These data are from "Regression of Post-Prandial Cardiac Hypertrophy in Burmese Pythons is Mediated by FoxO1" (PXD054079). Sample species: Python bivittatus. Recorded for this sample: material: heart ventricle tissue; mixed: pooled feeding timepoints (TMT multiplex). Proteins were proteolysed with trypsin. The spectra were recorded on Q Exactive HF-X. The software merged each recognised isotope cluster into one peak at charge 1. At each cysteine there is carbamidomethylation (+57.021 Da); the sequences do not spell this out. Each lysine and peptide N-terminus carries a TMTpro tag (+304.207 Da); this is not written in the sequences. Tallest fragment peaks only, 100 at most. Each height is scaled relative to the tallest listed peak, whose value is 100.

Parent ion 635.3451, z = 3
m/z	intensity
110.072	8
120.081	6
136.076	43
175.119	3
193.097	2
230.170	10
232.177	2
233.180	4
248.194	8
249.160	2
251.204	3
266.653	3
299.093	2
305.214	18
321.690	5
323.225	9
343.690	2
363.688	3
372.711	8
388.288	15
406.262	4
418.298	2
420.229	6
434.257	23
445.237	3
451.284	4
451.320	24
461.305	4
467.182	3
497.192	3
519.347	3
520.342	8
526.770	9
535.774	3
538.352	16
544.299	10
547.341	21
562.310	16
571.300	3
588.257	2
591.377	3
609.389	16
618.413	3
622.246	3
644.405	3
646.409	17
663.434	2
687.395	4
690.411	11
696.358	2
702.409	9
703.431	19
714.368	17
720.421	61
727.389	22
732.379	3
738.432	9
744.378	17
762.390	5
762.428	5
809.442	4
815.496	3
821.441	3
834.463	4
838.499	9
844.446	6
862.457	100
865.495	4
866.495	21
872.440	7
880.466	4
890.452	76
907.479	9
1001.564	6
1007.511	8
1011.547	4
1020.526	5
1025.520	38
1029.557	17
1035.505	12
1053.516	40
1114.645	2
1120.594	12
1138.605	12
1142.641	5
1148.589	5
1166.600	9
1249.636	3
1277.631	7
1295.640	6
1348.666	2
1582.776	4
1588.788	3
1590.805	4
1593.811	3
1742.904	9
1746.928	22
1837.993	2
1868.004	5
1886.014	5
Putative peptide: ELVGYYIEASK plus an aluminium ion in place of three protons (+23.958 Da), site not determined (90%)
Protein: Myomesin-1-like (LOC103061972, A0A9F2QWU4)
Location: 753-763
Observed mass: 1903.013 Da
Peak labels: imm. Y = 136.08, y1 = 451.32, b1 = 434.26, b2 = 547.34, b5 = 866.50, b4 = 703.43, intact tag = 305.21, b6 = 1029.56, y4-18 = 744.38, b3 = 646.41, y3 = 609.39, y2 = 538.35, a5 = 838.50, y2-18 = 520.34, b8-18 = 1277.63, b8 = 1295.64, a6 = 1001.56, y4 = 762.39, b7 = 1142.64, y6-18 = 1020.53, b6-18 = 1011.55, a1 = 406.26, a3 = 618.41, a2 = 519.35, y3-18 = 591.38, b9-18 = 1348.67, a7 = 1114.65